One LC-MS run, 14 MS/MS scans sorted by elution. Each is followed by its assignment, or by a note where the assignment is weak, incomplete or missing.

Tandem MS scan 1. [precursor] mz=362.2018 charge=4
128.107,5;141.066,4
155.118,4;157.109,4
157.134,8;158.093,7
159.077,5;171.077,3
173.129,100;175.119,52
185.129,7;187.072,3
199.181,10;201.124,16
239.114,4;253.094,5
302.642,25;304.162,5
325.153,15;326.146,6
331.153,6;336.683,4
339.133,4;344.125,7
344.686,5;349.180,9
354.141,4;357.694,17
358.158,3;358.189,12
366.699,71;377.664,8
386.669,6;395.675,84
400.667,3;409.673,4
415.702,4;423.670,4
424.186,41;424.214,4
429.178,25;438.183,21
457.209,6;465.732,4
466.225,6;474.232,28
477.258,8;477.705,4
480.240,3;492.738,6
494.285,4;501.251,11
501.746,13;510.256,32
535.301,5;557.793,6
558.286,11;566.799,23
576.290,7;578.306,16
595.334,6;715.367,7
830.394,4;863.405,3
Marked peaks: -
Peptide matches: no confident match

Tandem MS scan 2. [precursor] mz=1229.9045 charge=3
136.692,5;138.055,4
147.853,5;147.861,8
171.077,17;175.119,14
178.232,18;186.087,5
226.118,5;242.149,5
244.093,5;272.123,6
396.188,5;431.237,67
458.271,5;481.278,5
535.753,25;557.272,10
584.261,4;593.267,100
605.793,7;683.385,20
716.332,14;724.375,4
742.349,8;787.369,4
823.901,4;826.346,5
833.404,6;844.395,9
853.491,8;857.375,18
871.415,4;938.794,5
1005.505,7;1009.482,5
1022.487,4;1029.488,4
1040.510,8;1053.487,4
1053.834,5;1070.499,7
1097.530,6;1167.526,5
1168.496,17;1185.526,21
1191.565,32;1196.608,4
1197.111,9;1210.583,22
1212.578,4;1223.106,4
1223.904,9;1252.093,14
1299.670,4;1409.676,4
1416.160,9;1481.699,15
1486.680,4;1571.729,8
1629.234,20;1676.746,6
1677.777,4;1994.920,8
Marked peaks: 175.12 [y1], 431.24 [y4], 716.33 [y7], 787.37 [y8], 844.40 [y9], 1040.51 [y11], 1097.53 [y12], 1210.58 [y13], 605.79 [y13++], 1481.70 [y16], 1994.92 [y22], 1252.09 [y28++], 1416.16 [y31++], 1191.57 [y39+++], 244.09 [b3], 742.35 [b8], 857.38 [b9], 1070.50 [b11], 535.75 [b11++], 1185.53 [b12], 593.27 [b12++], 1486.68 [b33++], 1571.73 [b35++], 1629.23 [b36++], 1168.50 [b12-NH3], 584.26 [b12-H2O++], 1223.90 [prec-H2O+++], 171.08 [int P[+15.9949]G], 186.09 [int QG], 226.12 [int GPA], 242.15 [int AGL], 272.12 [int P[+15.9949]GT], 396.19 [int P[+15.9949]GPAG]
Peptide matches: {"DGAVGERGDRGDP[+15.9949]GPAGLP[+15.9949]GSQGAP[+15.9949]GTP[+15.9949]GPVGAP[+15.9949]GDAGQR": "30%", "other": "70%"}

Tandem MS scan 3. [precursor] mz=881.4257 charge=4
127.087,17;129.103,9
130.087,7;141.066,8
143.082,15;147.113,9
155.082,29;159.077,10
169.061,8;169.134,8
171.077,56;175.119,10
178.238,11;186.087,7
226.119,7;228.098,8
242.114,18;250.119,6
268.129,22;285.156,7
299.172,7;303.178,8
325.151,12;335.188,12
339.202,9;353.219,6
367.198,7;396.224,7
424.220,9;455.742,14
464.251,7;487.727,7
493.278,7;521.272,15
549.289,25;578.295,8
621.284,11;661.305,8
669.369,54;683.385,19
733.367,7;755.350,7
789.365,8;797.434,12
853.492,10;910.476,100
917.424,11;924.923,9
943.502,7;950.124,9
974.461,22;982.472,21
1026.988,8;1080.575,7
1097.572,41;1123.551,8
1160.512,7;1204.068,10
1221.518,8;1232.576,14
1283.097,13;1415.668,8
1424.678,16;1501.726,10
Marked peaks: 147.11 [y1], 943.50 [y10], 1097.57 [y12], 549.29 [y12++], 1026.99 [y22++], 1204.07 [y26++], 1232.58 [y27++], 1283.10 [y28++], 1424.68 [y31++], 950.12 [y31+++], 982.47 [y32+++], 1501.73 [y33++], 1123.55 [y37+++], 155.08 [b2], 268.13 [b3], 325.15 [b4], 521.27 [b6], 578.30 [b7], 129.10 [y1-H2O], 130.09 [y1-NH3], 1415.67 [y31-H2O++], 250.12 [b3-H2O], 127.09 [a2], 493.28 [a6], 226.12 [int GPA], 242.11 [int P[+15.9949]GA], 299.17 [int AAGV], 367.20 [int P[+15.9949]GPV], 424.22 [int P[+15.9949]GPVG], 464.25 [int PP[+15.9949]GPV]
Peptide matches: {"GPP[+15.9949]GPVGPP[+15.9949]GLTGPAGEP[+15.9949]GREGSP[+15.9949]GADGPP[+15.9949]GRDGAAGVK": "35%", "other": "65%"}

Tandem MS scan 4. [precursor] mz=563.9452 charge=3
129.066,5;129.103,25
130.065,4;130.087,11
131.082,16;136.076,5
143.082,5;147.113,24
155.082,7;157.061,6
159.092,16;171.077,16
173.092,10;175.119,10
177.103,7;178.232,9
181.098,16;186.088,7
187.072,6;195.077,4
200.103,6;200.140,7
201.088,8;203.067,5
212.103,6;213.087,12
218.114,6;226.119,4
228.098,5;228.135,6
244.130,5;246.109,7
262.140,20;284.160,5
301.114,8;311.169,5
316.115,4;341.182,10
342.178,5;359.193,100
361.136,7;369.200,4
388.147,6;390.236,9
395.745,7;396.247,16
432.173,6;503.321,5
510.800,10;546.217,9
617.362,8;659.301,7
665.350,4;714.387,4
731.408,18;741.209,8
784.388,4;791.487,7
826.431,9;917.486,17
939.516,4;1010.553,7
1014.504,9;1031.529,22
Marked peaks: 147.11 [y1], 262.14 [y2], 390.24 [y3], 503.32 [y4], 617.36 [y5], 731.41 [y6], 917.49 [y7], 1031.53 [y8], 665.35 [y11++], 246.11 [b2], 361.14 [b3], 432.17 [b4], 546.22 [b5], 659.30 [b6], 129.10 [y1-H2O], 130.09 [y1-NH3], 244.13 [y2-H2O], 1014.50 [y8-NH3], 228.10 [b2-H2O], 131.08 [a1], 218.11 [a2], 301.11 [int DAN], 342.18 [int NIN], 388.15 [int SDAN], 159.09 [imm W]
Peptide matches: {"[+57.0215]-TSDANINWNNLKDK": "75%", "other": "25%"}

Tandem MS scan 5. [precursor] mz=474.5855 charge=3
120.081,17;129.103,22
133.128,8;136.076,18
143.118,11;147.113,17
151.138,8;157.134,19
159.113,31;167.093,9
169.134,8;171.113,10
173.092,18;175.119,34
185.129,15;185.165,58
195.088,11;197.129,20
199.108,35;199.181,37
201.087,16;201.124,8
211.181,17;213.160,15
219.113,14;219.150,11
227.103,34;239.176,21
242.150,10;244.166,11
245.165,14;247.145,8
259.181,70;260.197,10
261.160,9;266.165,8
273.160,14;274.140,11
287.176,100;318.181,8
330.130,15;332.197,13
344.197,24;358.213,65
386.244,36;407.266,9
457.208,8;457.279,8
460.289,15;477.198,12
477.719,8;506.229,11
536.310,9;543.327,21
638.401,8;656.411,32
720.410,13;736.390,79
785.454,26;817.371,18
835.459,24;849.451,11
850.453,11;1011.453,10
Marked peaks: 151.14 [y1], 266.17 [y2], 199.11 [y3++], 817.37 [y7], 477.72 [y8++], 1011.45 [y9], 506.23 [y9++], 133.13 [y1-H2O], 199.18 [a2], 120.08 [imm F]
Peptide matches: {"IIALGHSGFEMDK[+4.0251]": "65%", "other": "35%"}

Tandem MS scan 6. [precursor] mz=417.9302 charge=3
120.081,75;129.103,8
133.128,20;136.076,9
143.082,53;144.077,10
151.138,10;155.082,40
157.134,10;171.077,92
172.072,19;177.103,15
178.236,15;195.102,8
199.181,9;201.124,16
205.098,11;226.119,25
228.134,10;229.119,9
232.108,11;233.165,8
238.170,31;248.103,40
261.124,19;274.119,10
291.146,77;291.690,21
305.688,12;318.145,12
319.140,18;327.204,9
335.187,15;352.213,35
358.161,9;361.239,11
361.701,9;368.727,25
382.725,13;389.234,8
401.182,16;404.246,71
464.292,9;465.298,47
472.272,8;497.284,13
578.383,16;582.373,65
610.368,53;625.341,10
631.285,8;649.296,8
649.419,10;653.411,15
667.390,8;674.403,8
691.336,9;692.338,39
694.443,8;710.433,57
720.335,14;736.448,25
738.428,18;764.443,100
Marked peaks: 151.14 [y1], 238.17 [y2], 352.21 [y3], 465.30 [y4], 578.38 [y5], 649.42 [y6], 361.24 [b3], 674.40 [b6], 133.13 [y1-H2O], 335.19 [y3-NH3]
Peptide matches: {"LK[+4.0251]DLEALLNSK[+4.0251]": "90%"}
PTMs: a SILAC label on K2 and a SILAC label on K11; Precursor mass error: +0.2 ppm; Share of listed intensity explained: 14%; Protein's organism: Homo sapiens; Residues whose order the peaks leave open: L1-D3, L4-E5

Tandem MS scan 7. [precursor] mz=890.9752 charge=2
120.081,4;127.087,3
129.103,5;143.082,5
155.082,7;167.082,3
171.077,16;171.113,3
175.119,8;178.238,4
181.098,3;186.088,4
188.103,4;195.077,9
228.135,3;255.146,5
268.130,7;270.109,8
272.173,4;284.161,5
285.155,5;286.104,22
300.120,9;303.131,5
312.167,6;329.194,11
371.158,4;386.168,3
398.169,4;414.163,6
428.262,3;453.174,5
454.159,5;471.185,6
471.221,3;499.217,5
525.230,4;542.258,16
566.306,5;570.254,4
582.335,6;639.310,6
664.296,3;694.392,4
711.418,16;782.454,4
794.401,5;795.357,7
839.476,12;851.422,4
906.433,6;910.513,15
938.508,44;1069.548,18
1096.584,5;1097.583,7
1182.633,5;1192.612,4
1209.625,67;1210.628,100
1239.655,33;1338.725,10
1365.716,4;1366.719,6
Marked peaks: 175.12 [y1], 272.17 [y2], 329.19 [y3], 428.26 [y4], 582.34 [y6], 938.51 [y10], 1069.55 [y11], 1182.63 [y12], 1239.66 [y13], 1338.73 [y14], 171.11 [b2], 228.14 [b3], 255.15 [y2-NH3], 312.17 [y3-NH3], 694.39 [b8-H2O], 285.16 [int QVG]
Peptide matches: {"GLGSQVGLMP[+15.9949]GSVGPVGPR": "99%"}
PTMs: oxidation on P10; Precursor mass error: +3.2 ppm; Share of listed intensity explained: 27%; Protein's organism: Homo sapiens; Residues whose order the peaks leave open: G1-L2, S4-Q5, P10-V13, G14-P15

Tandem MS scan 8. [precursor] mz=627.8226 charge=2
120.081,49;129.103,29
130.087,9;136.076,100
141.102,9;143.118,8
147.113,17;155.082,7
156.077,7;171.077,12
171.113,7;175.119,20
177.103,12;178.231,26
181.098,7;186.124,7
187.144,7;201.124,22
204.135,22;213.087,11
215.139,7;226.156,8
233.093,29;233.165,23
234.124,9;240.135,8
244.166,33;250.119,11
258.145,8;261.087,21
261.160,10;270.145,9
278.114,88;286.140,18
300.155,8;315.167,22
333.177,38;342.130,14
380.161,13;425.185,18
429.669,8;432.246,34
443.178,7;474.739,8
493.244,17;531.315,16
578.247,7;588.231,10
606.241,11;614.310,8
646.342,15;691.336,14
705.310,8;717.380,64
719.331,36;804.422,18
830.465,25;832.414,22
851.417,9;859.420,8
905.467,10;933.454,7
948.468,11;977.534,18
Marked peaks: 147.11 [y1], 333.18 [y2], 432.25 [y3], 531.32 [y4], 646.34 [y5], 717.38 [y6], 830.47 [y7], 977.53 [y8], 278.11 [b2], 425.19 [b3], 129.10 [y1-H2O], 130.09 [y1-NH3], 315.17 [y2-H2O], 261.09 [b2-NH3], 250.12 [a2], 233.17 [int FI-CO], 258.15 [int VE[+57.0215]-CO], 261.16 [int FI], 286.14 [int VE[+57.0215]], 300.16 [int IAD], 120.08 [imm F], 136.08 [imm Y]
Peptide matches: {"YNFIADVVE[+57.0215]K": "75%", "other": "25%"}

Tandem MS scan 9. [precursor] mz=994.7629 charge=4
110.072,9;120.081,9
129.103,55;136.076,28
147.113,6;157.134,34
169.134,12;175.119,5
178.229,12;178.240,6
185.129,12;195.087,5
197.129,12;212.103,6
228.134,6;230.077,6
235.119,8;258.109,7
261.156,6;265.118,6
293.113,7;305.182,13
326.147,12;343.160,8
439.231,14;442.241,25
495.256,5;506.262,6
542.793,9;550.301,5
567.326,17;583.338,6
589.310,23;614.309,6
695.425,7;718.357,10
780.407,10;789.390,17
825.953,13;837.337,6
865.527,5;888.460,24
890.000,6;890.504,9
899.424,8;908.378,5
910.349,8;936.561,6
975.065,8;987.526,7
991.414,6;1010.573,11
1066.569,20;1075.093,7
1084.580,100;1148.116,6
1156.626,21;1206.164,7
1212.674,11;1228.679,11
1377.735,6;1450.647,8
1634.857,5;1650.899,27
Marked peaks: 147.11 [y1], 305.18 [y3], 442.24 [y4], 589.31 [y5], 718.36 [y6], 789.39 [y7], 888.46 [y8], 987.53 [y9], 1084.58 [y10], 542.79 [y10++], 1212.67 [y11], 1650.90 [y15], 825.95 [y15++], 890.00 [y16++], 1010.57 [y19++], 1075.09 [y20++], 1156.63 [y21++], 1206.16 [y22++], 185.13 [b2], 910.35 [b9], 129.10 [y1-H2O], 1066.57 [y10-H2O], 1148.12 [y21-NH3++], 991.41 [b10-H2O], 157.13 [a2], 169.13 [int PV-CO], 195.09 [int HG], 197.13 [int PV], 212.10 [int PN], 228.13 [int NL], 230.08 [int DGG], 258.11 [int ADA], 265.12 [int YE-CO], 293.11 [int YE], 326.15 [int PNN], 343.16 [int LDGG], 439.23 [int PNNL], 567.33 [int PNNLK], 110.07 [imm H], 120.08 [imm F], 136.08 [imm Y], 890.50 [y16++ isotope]
Peptide matches: {"AISNNEADAVTLDGGLVYEAGLKPNNLKPVVAEFHGTK, carrying an aluminium ion in place of three protons (+23.958 Da) at an undetermined site": "90%"}
Protein's organism: Bos taurus

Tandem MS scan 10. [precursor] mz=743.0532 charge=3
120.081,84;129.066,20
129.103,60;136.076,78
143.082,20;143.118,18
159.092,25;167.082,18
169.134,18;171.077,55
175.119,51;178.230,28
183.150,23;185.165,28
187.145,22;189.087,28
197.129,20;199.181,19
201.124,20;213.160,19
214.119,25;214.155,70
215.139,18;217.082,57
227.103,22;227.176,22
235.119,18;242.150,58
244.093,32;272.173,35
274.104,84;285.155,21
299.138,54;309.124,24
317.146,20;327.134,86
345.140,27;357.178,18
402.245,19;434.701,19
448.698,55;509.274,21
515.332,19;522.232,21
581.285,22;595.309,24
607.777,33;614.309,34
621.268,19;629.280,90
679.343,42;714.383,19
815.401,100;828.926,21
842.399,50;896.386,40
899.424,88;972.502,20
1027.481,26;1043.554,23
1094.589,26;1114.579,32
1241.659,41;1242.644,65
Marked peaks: 581.29 [y4], 815.40 [y6], 1094.59 [y8], 1241.66 [y9], 828.93 [y13++], 217.08 [b2], 274.10 [b3], 345.14 [b4], 327.13 [b4-H2O], 189.09 [a2], 317.15 [a4], 242.15 [int GAL], 244.09 [int DGA], 285.16 [int VNA], 357.18 [int DGAL], 120.08 [imm F], 159.09 [imm W]
Peptide matches: {"TDGALLVNAMFFK[+4.0251]PHWDEK[+4.0251]": "80%", "other": "20%"}

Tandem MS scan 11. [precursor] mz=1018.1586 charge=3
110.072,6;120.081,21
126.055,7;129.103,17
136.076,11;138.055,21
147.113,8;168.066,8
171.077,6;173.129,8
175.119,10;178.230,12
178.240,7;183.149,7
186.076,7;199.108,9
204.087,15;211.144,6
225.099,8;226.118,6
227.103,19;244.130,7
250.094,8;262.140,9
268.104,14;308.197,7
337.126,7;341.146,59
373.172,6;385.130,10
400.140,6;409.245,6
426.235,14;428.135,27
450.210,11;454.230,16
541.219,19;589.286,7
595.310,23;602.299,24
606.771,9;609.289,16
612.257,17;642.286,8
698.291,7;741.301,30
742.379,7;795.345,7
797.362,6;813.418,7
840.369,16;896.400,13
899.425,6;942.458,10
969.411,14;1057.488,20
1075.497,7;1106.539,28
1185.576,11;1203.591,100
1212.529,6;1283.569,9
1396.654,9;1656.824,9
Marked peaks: 147.11 [y1], 262.14 [y2], 609.29 [y5], 795.35 [y7], 896.40 [y8], 1106.54 [y10], 1203.59 [y11], 602.30 [y11++], 1656.82 [y15], 268.10 [b2], 428.14 [b3], 541.22 [b4], 612.26 [b5], 741.30 [b6], 840.37 [b7], 969.41 [b8], 1212.53 [b10], 606.77 [b10++], 1283.57 [b11], 642.29 [b11++], 1396.65 [b12], 129.10 [y1-H2O], 244.13 [y2-H2O], 373.17 [y3-H2O], 1185.58 [y11-H2O], 250.09 [b2-H2O], 400.14 [a3], 183.15 [int IP-CO], 199.11 [int PE-CO], 211.14 [int IP], 227.10 [int PE], 308.20 [int LPP], 341.15 [int PEN], 409.25 [int PPLT], 454.23 [int IPEN], 595.31 [int PPLTAD], 110.07 [imm H], 120.08 [imm F]
Peptide matches: {"[+43.0058]-SHC[+57.0215]IAEVEKDAIPENLPPLTADFAEDK": "90%"}
PTMs: carbamylation on the N-terminus and carbamidomethylation on C3; Precursor mass error: +1.5 ppm; Share of listed intensity explained: 72%; Protein's organism: Bos taurus; Residues whose order the peaks leave open: S1-H2, K9-D10, P13-L16, P18-L19, A21-D22, F23-E25

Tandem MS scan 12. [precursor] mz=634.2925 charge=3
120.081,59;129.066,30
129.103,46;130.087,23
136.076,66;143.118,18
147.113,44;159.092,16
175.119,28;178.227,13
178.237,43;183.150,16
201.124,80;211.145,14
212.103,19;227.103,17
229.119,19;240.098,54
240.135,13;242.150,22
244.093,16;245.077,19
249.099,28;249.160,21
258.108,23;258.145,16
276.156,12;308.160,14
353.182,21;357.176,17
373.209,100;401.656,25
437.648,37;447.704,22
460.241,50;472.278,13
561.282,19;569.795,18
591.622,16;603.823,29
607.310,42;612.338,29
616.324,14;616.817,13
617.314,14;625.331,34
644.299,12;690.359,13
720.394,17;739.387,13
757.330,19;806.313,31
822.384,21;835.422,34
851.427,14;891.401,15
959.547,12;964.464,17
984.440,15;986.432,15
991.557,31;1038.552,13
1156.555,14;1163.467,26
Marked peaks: -
Peptide matches: unidentified

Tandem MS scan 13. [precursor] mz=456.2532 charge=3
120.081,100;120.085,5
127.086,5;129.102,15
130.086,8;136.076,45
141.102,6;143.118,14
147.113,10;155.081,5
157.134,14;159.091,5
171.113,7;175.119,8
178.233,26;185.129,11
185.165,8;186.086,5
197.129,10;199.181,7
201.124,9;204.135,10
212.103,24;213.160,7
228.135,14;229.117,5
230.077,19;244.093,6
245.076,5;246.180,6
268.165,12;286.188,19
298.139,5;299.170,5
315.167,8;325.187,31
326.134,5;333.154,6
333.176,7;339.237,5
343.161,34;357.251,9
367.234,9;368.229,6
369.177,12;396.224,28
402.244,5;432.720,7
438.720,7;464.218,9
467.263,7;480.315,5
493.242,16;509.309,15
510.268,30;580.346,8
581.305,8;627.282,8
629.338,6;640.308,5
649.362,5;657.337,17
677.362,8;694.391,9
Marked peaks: 147.11 [y1], 333.18 [y2], 464.22 [y3], 627.28 [y4], 268.17 [b3], 480.32 [b5], 129.10 [y1-H2O], 130.09 [y1-NH3], 315.17 [y2-H2O], 367.23 [int PGLV], 120.08 [imm F], 136.08 [imm Y]
Peptide matches: {"LPGLVFLYME[+57.0215]K": "75%", "other": "25%"}

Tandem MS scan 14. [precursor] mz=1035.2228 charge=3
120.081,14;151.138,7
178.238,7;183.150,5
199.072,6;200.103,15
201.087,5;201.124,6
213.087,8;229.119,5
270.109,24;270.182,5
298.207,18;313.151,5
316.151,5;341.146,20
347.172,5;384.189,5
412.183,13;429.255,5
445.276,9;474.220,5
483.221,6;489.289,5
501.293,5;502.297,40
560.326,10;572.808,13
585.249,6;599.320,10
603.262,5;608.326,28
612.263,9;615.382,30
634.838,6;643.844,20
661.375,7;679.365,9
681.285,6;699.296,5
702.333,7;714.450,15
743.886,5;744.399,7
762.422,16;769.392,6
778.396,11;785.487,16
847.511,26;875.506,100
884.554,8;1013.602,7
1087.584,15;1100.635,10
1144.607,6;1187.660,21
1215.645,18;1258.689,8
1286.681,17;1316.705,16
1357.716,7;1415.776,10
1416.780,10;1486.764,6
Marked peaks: 489.29 [b5], 560.33 [b6], 661.38 [b7], 762.42 [b8], 875.51 [b9], 1087.58 [b11], 1144.61 [b12], 572.81 [b12++], 1215.65 [b13], 608.33 [b13++], 1286.68 [b14], 643.84 [b14++], 1357.72 [b15], 679.37 [b15++], 1486.76 [b16], 743.89 [b16++], 429.26 [b9-H2O++], 599.32 [b13-H2O++], 634.84 [b14-H2O++], 778.40 [b17-H2O++], 847.51 [a9], 1258.69 [a14], 200.10 [int GAA], 201.09 [int AE], 201.12 [int SL], 213.09 [int PD], 229.12 [int VE], 270.11 [int PDG], 270.18 [int VAV], 316.15 [int VES], 341.15 [int PDGA], 412.18 [int PDGAA], 483.22 [int PDGAAA], 120.08 [imm F]
Peptide matches: {"R[+6.0201]TGPAATTLPDGAAAESLVESSEVAVIGFFK[+6.0201]": "90%"}
PTMs: a heavy SILAC label on R1 and a heavy SILAC label on K31; Precursor mass error: +6.1 ppm; Share of listed intensity explained: 60%; Protein's organism: Homo sapiens; Residues whose order the peaks leave open: R1-A5, P10-D11, S17-K31

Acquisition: Sample origin: Homo sapiens. Recorded for this sample: material: nucleus pulposus; clinical group: adolescent idiopathic scoliosis (young, non-degenerated); treatment: ex vivo explant culture with heavy arginine and lysine in hypoxia (1% oxygen); time: 7 days; medium: arginine- and lysine-free alpha-MEM with 10% dialysed FBS, Arg6 and Lys4. The peptides result from digestion with trypsin. Instrument: Orbitrap Fusion Lumos (fragmentation by HCD).